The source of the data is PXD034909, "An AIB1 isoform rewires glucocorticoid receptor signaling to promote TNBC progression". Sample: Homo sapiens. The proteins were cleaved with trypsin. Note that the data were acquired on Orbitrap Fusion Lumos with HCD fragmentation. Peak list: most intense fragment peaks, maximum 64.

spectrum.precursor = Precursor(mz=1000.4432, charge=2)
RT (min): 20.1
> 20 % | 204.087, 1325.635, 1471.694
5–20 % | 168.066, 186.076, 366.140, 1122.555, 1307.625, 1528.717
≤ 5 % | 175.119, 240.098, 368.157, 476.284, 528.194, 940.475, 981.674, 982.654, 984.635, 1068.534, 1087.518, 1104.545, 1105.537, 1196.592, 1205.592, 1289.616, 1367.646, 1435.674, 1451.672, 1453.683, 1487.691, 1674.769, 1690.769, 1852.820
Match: EQQFN[Glycan:HexNAc2Hex2Fuc1]STIR isolated at M+1
Est. probability: 0.90
Explained intensity: 80%; Residues whose order the peaks leave open: E1-N5, S6-I8
Identified fragments: {"1325.635": "Y1", "1471.694": "Y1+Fuc", "204.087": "ox HexNAc", "1122.555": "Y0", "168.066": "ox HexNAc-2H2O", "186.076": "ox HexNAc-H2O", "1528.717": "Y2", "366.140": "ox HexHexNAc", "1690.769": "Y3", "1852.820": "Y4", "1674.769": "Y2+Fuc", "175.119": "y1", "368.157": "b3-H2O", "240.098": "b2-H2O", "528.194": "ox Hex2HexNAc", "476.284": "y4"}